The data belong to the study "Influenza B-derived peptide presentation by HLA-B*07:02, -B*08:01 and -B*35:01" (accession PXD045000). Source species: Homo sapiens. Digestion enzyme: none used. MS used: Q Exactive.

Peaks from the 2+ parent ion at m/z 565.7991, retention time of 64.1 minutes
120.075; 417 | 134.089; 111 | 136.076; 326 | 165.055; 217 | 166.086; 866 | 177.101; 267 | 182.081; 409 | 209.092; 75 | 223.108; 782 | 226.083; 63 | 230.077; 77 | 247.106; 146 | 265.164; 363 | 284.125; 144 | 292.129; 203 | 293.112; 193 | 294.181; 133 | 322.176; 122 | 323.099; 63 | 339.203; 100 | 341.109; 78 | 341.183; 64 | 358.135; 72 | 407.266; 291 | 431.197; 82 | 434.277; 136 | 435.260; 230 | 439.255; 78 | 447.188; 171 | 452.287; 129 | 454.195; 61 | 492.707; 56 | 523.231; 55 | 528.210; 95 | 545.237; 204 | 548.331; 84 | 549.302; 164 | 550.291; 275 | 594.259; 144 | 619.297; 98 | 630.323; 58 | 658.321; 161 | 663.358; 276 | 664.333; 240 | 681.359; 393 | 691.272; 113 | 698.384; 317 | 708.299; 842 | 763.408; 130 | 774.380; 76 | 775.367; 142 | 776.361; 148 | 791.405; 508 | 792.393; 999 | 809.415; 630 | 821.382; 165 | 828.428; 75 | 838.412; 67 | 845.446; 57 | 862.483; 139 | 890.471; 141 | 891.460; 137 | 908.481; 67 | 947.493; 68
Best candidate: QPLLDNQVGF
Conf.: 99%
Not ruled out: none
Modifications: none; Calculated mass: 1129.5768 Da; Precursor error: +6.1 ppm; Share of listed intensity explained: 48%; Species: Homo sapiens
Fragment ions: y1 = 166.086 | b2-NH3 = 209.092 | y2 = 223.108 | DN internal = 230.077 | y3 = 322.176 | b3 = 339.203 | DNQ internal = 358.135 | b4-H2O = 434.277 | b4-NH3 = 435.260 | PLLD internal = 439.255 | b4 = 452.287 | b5-H2O = 549.302 | b5-NH3 = 550.291 | b6-NH3 = 664.333 | b6 = 681.359 | y7-H2O = 774.380 | y7-NH3 = 775.367 | b7-H2O = 791.405 | y7 = 792.393 | b7 = 809.415 | b8-H2O = 890.471 | b8-NH3 = 891.460 | b8 = 908.481 | b9-H2O = 947.493
Apparently also in the isolation window: YPADFNIQY/2 at m/z 565.76, with y1 = 182.081 | b4 = 447.188 | b5 = 594.259 | b6 = 708.299 | b7 = 821.382